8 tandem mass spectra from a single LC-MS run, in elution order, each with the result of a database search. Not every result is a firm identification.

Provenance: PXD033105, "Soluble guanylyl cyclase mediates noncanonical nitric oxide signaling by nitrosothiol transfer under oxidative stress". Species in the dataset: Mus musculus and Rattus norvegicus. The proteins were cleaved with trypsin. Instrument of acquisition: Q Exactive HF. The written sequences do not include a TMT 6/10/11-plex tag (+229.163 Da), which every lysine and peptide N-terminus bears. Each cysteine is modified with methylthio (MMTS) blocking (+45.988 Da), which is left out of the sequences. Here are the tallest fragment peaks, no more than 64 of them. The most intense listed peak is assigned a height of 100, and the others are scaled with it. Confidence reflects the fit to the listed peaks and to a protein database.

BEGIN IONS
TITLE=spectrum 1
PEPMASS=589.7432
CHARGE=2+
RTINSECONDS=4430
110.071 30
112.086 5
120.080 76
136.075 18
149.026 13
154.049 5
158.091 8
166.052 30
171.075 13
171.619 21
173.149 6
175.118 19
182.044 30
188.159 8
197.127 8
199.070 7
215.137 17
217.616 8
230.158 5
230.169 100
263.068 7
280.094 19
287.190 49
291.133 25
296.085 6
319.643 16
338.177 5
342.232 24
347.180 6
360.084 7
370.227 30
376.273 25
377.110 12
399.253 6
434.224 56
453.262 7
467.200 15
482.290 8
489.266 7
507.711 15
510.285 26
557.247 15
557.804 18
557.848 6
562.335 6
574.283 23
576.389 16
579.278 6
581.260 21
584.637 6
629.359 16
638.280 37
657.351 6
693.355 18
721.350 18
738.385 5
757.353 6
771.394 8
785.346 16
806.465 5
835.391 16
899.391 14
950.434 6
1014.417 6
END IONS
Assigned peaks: [(166.052, "y1 +M(ox)"), (280.094, "y2 +N"), (287.190, "b1 +G"), (581.260, "b3 +MM(diox)"), (638.280, "b4 +G"), (785.346, "b5 +F"), (899.391, "b6 +N"), (263.068, "y2-17"), (377.110, "y3-17"), (757.353, "a5"), (120.080, "imm F"), (230.169, "cleaved tag")]
ID: GMM(diox)GFNNM(ox) (prob. 0.50); else GM(diox)MGFNNM(ox) (prob. 0.40)
These differ only in where the modification sits.

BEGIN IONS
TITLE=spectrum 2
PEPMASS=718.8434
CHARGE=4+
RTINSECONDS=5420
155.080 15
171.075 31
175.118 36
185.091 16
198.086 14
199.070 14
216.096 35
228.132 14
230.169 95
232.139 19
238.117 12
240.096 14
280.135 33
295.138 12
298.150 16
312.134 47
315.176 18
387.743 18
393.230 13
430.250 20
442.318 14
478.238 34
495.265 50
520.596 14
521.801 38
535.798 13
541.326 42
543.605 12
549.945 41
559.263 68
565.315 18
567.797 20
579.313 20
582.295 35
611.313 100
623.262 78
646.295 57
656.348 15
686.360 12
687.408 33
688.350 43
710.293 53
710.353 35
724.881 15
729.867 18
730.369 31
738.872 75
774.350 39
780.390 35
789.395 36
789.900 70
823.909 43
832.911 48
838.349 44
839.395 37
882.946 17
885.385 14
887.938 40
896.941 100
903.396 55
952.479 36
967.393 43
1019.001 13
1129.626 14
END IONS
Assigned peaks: [(175.118, "y1 +R"), (232.139, "y2 +G"), (198.086, "y3^2 +M(diox)"), (623.262, "y5 +PM"), (312.134, "y5^2"), (710.293, "y6 +S"), (838.349, "y7 +Q"), (967.393, "y8 +E"), (430.250, "b6^2"), (567.797, "b8^2 +M(ox)Q"), (611.313, "b9^2 +S"), (688.350, "b11^2 +PG"), (738.872, "b12^2 +T"), (789.395, "b13^2 +T"), (832.911, "b14^2 +S"), (896.941, "b15^2 +Q"), (541.326, "b3-17"), (393.230, "b5-17^2"), (729.867, "b12-18^2"), (780.390, "b13-18^2"), (823.909, "b14-18^2"), (887.938, "b15-18^2"), (155.080, "internal-PG"), (185.091, "internal-SP"), (216.096, "internal-QS"), (230.169, "cleaved tag"), (730.369, "b12-18^2+i")]
ID: TARPFGM(ox)QSPGTTSQIEQSPMM(diox)GR (prob. 0.50); else TARPFGM(ox)QSPGTTSQIEQSPM(diox)MGR (prob. 0.35)
These differ only in where the modification sits.

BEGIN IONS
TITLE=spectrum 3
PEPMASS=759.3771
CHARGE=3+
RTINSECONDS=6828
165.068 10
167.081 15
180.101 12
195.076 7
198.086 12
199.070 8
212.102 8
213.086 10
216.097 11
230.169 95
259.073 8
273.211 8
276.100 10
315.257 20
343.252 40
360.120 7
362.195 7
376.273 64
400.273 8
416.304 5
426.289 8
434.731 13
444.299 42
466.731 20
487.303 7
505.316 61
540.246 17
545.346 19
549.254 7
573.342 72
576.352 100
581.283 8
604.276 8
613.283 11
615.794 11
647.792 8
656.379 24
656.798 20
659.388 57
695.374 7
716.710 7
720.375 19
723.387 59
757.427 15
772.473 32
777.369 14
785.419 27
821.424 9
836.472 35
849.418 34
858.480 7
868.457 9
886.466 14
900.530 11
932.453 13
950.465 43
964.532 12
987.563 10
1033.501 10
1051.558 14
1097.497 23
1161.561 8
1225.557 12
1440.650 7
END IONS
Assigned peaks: [(376.273, "y1 +K"), (505.316, "y2 +E"), (576.352, "y3 +A"), (723.387, "y4 +M(ox)"), (362.195, "y4^2"), (836.472, "y5 +L"), (964.532, "y6 +Q"), (1051.558, "y7 +S"), (343.252, "b1 +L"), (444.299, "b2 +T"), (573.342, "b3 +E"), (1097.497, "b7"), (1225.557, "b8 +Q"), (1440.650, "b10 +SQ"), (487.303, "y2-18"), (659.388, "y4-64"), (772.473, "y5-64"), (900.530, "y6-64"), (987.563, "y7-64"), (426.289, "b2-18"), (315.257, "a1"), (416.304, "a2"), (545.346, "a3"), (198.086, "internal-QS-18"), (216.097, "internal-QS"), (230.169, "cleaved tag")]
ID: LTEM(diox)ETMQSQLM(ox)AEK (prob. 0.55); else LTEMETM(diox)QSQLM(ox)AEK (prob. 0.35)
These differ only in where the modification sits.

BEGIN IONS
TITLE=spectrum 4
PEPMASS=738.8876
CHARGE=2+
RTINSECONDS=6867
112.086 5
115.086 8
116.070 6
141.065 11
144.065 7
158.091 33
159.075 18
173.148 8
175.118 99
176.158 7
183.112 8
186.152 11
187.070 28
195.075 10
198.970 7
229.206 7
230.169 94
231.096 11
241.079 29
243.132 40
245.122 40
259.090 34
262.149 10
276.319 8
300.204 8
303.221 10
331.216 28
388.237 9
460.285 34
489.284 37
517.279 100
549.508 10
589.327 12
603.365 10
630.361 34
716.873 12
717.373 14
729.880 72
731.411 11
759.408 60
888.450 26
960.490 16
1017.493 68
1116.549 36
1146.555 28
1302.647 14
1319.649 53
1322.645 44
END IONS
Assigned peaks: [(175.118, "y1 +R"), (262.149, "y2 +S"), (460.285, "y4 +VV"), (589.327, "y5 +E"), (960.490, "y8 +LEQ(deam)"), (1146.555, "y10 +GE"), (331.216, "b1 +T"), (388.237, "b2 +G"), (517.279, "b3 +E"), (630.361, "b4 +L"), (759.408, "b5 +E"), (888.450, "b6 +Q(deam)"), (1017.493, "b7 +E"), (1116.549, "b8 +V"), (1302.647, "b10 +VS"), (158.091, "y1-17"), (245.122, "y2-17"), (303.221, "a1"), (489.284, "a3"), (731.411, "a5"), (729.880, "p-18^2"), (159.075, "internal-GE-28"), (187.070, "internal-GE"), (231.096, "internal-EQ(deam)-28"), (241.079, "internal-EQ(deam)-18"), (243.132, "internal-EL"), (259.090, "internal-EQ(deam)"), (112.086, "imm R-17"), (230.169, "cleaved tag")]
ID: TGELEQ(deam)EVVSR (prob. 0.99)

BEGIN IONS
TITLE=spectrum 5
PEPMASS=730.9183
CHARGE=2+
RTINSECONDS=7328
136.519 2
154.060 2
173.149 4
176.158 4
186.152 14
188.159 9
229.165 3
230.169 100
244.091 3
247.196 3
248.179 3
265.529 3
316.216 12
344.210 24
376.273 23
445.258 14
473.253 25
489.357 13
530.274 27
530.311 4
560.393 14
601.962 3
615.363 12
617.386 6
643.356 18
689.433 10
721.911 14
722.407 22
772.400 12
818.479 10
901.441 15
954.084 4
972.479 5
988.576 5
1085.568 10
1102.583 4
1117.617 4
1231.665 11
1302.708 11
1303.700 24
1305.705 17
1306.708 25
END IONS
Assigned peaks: [(376.273, "y1 +K"), (489.357, "y2 +L"), (560.393, "y3 +A"), (689.433, "y4 +E"), (818.479, "y5 +E"), (988.576, "y7 +GI"), (1117.617, "y8 +Q(deam)"), (344.210, "b1 +N"), (473.253, "b2 +Q(deam)"), (530.274, "b3 +G"), (643.356, "b4 +I"), (772.400, "b5 +E"), (901.441, "b6 +E"), (972.479, "b7 +A"), (1085.568, "b8 +L"), (316.216, "a1"), (445.258, "a2"), (615.363, "a4"), (721.911, "p-18^2"), (722.407, "p-17^2"), (230.169, "cleaved tag")]
ID: NQ(deam)GIEEALK (prob. 0.99)

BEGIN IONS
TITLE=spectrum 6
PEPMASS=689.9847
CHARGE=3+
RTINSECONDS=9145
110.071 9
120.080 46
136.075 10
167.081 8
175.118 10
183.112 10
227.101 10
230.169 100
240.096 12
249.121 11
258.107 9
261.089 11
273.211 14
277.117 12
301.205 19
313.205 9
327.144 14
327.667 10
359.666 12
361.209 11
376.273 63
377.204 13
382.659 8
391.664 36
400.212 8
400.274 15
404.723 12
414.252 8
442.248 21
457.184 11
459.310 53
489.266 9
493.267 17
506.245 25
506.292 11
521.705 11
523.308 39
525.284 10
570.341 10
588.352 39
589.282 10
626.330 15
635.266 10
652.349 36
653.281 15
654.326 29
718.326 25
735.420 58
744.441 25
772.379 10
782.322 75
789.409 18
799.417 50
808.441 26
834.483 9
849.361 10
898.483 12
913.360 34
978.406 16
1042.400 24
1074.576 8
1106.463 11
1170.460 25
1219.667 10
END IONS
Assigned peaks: [(376.273, "y1 +K"), (523.308, "y2 +M(ox)"), (652.349, "y3 +E"), (799.417, "y4 +F"), (400.212, "y4^2"), (898.483, "y5 +V"), (361.209, "b1 +M"), (653.281, "b3 +EM(diox)"), (782.322, "b4 +E"), (913.360, "b5 +M"), (1042.400, "b6 +E"), (1170.460, "b7 +Q"), (459.310, "y2-64"), (588.352, "y3-64"), (735.420, "y4-64"), (834.483, "y5-64"), (635.266, "b3-18"), (120.080, "imm F"), (230.169, "cleaved tag")]
ID: MEM(diox)EMEQVFEM(ox)K (prob. 0.75); else M(diox)EMEMEQVFEM(ox)K (prob. 0.10)
These differ only in where the modification sits.

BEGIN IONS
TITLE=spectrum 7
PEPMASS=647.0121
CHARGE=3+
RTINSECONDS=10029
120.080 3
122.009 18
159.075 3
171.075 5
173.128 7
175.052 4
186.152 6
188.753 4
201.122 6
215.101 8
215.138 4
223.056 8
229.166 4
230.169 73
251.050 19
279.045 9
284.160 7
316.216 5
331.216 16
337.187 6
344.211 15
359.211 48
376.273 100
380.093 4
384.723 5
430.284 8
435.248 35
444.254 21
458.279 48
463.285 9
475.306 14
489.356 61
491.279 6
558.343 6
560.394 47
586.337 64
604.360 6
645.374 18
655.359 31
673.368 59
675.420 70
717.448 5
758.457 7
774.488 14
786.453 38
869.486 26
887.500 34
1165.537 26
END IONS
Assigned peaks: [(376.273, "y1 +K"), (489.356, "y2 +L"), (560.394, "y3 +A"), (675.420, "y4 +D"), (774.488, "y5 +V"), (359.211, "b1 +Q(deam)"), (458.279, "b2 +V"), (586.337, "b3 +Q"), (673.368, "b4 +S"), (786.453, "b5 +L"), (887.500, "b6 +T"), (1165.537, "b8 +CE"), (655.359, "b4-18"), (869.486, "b6-18"), (331.216, "a1"), (430.284, "a2"), (558.343, "a3"), (645.374, "a4"), (758.457, "a5"), (173.128, "internal-SL-28"), (201.122, "internal-SL"), (215.101, "internal-VD"), (215.138, "internal-LT"), (223.056, "internal-TC-28"), (251.050, "internal-TC"), (279.045, "internal-CE"), (380.093, "internal-TCE"), (230.169, "cleaved tag")]
ID: Q(deam)VQSLTCEVDALK (prob. 0.99)

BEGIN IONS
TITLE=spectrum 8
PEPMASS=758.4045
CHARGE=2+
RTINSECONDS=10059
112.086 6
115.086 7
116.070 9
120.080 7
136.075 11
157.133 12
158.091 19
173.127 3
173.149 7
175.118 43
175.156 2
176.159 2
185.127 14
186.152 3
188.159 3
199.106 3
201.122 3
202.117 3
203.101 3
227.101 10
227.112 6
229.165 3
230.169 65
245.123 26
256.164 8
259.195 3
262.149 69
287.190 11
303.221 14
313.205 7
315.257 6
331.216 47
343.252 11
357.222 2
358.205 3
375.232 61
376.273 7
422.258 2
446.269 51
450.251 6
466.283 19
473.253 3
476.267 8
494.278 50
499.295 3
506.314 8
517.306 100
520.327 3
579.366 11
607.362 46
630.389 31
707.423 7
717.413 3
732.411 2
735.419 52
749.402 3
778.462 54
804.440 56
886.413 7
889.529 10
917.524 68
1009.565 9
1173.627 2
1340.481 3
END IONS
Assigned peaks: [(175.118, "y1 +R"), (262.149, "y2 +S"), (375.232, "y3 +I"), (446.269, "y4 +A"), (517.306, "y5 +A"), (630.389, "y6 +I"), (331.216, "b1 +T"), (494.278, "b2 +Y"), (607.362, "b3 +I"), (735.419, "b4 +Q"), (158.091, "y1-17"), (245.123, "y2-17"), (357.222, "y3-18"), (358.205, "y3-17"), (499.295, "y5-18"), (476.267, "b2-18"), (717.413, "b4-18"), (303.221, "a1"), (466.283, "a2"), (579.366, "a3"), (707.423, "a4"), (157.133, "internal-IA-28"), (173.127, "internal-IS-28"), (185.127, "internal-IA"), (201.122, "internal-IS"), (256.164, "internal-IAA"), (112.086, "imm R-17"), (136.075, "imm Y"), (230.169, "cleaved tag")]
ID: TYIQCIAAISR picked at isotope +2 (prob. 0.99)